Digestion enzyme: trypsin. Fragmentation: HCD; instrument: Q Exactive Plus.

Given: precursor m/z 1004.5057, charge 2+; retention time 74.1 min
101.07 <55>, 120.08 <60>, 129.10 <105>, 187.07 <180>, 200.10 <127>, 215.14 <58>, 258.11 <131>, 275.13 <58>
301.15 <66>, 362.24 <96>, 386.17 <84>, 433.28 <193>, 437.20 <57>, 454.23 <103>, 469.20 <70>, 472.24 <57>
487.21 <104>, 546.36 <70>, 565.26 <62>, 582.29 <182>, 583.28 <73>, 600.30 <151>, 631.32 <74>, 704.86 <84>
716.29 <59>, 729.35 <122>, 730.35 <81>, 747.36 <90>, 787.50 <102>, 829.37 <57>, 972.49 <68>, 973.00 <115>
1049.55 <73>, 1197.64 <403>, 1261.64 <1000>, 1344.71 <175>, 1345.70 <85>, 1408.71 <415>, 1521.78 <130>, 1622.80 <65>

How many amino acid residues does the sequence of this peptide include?
Residues: 18.

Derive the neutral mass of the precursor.
2006.997 Da; that is (m/z − 1.00728) times 2.

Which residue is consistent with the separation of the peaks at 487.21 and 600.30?
Gap: 113.09 | Match: leucine or isoleucine (L/I) | Residue mass: 113.08

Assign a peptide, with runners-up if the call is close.
GEAQTLFPDM(+15.99)DQLIASKK (99%)

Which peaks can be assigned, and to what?
imm. Q = 101.07, imm. F = 120.08, y1-H2O = 129.10, b2 = 187.07, internal AQ = 200.10, internal TL = 215.14, b3 = 258.11, internal AQT = 301.15, y3 = 362.24, b4 = 386.17, y4 = 433.28, b5-H2O = 469.20, b5 = 487.21, y5 = 546.36, b6-H2O = 582.29, b6 = 600.30, y11^2 = 631.32, y12^2 = 704.86, internal PDM(+15.99)DQL = 716.29, b7-H2O = 729.35, b7-NH3 = 730.35, b7 = 747.36, y7 = 787.50, y11-CH4SO = 1197.64, y11 = 1261.64, y12-CH4SO = 1344.71, y12 = 1408.71, y13 = 1521.78

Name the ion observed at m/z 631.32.
m/z 631.32 is due to y11^2, that is, the last 11 residues (PDMDQLIASKK), charge 2+.

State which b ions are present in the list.
b2, b3, b4, b5, b6 and b7.

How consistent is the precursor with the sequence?
The computed m/z is 1004.5064; the error is therefore -0.7 ppm.

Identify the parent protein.
Uncharacterized protein (AXG93_2294s1090, A0A176WFB3), residues 157 to 174.